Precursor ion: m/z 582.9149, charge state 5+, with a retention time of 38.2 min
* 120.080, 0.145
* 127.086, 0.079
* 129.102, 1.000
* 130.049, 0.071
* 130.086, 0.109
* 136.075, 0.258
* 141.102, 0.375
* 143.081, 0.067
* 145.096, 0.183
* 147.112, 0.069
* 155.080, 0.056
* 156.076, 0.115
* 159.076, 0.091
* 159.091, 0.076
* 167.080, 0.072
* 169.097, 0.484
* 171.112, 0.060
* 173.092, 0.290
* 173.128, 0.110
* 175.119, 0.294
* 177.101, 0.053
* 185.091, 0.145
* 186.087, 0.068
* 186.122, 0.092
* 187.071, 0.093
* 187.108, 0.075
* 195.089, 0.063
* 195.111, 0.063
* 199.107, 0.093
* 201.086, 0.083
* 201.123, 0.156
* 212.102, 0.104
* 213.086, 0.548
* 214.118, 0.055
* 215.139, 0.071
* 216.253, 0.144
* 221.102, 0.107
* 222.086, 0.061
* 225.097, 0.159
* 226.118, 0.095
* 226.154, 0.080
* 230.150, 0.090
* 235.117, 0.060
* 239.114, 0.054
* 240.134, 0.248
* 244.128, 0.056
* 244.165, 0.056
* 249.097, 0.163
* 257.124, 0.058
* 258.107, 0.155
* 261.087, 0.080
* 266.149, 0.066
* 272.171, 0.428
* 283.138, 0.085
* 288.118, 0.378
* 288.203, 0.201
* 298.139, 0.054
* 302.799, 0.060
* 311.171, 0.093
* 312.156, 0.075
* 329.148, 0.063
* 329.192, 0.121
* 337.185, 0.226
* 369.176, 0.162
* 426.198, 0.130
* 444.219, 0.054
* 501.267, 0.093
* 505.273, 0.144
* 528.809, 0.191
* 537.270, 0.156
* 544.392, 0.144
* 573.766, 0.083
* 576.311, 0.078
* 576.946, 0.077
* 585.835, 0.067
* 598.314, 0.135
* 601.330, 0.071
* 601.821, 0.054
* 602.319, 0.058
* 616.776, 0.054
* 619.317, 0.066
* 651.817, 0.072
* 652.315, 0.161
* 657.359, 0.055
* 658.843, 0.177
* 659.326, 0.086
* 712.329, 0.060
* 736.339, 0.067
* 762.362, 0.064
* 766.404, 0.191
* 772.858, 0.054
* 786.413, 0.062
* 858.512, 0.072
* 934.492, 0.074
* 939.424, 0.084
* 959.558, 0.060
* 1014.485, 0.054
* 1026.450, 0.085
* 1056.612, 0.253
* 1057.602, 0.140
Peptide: TKPAEAPAPAPAPAAADAAANPTAQDKKIR
How sure: 90%
Molecular formula: C126H208N38O41
Precursor error: +0.8 ppm
Backbone bonds with an ion: 11 of 29
Source protein: Eukaryotic translation initiation factor 2A (ALT_2155, A0AAN5YYN6)
Matched peaks: 175.119 = y_1, 288.203 = y_2, 544.392 = y_4, 858.512 = y_7, 959.558 = y_8, 1056.612 = y_9, 528.809 = y_9(2+), 585.835 = y_10(2+), 230.150 = b_2, 598.314 = b_6, 766.404 = b_8, 934.492 = b_10

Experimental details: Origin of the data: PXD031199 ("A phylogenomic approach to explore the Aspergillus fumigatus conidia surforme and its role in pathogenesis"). The peptides result from digestion with trypsin. Measurements were performed with Q Exactive HF as the instrument.